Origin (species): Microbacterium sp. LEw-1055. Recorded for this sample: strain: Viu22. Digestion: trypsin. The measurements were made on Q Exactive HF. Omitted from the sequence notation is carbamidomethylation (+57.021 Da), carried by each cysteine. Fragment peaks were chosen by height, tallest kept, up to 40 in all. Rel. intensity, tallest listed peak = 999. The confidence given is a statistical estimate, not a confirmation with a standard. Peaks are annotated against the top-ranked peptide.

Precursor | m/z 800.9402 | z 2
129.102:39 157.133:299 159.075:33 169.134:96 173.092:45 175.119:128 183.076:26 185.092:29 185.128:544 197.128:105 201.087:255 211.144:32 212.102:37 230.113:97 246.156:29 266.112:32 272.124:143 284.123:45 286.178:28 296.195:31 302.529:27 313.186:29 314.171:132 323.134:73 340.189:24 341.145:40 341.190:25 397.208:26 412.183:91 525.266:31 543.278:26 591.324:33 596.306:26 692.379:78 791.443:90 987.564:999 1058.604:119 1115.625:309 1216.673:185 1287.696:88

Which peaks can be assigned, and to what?
987.564  y9
185.128  b2
1115.625  y11
157.133  a2
201.087  int AE
1216.673  y12
272.124  int AEA
314.171  b3
175.119  y1
1058.604  y10
197.128  int PV
230.113  int ATG
169.134  int PV-CO
791.443  y7
692.379  y6
173.092  int AT
212.102  int ATG-H2O
591.324  y5
159.075  int TG
525.266  b6-H2O
296.195  int PVV
246.156  y2
286.178  a3
596.306  b7-H2O
543.278  b6
183.076  int AE-H2O

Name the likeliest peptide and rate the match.
1. LAEATGAPVVTTLMAR (confident, 99%)

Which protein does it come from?
Acetolactate synthase (RSA3_10065, A0A147F774, Microbacterium testaceum), residues 246 to 261; number of other genes with the same peptide: 2.

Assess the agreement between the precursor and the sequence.
The deviation from the calculated m/z of 800.9400 is +0.3 ppm.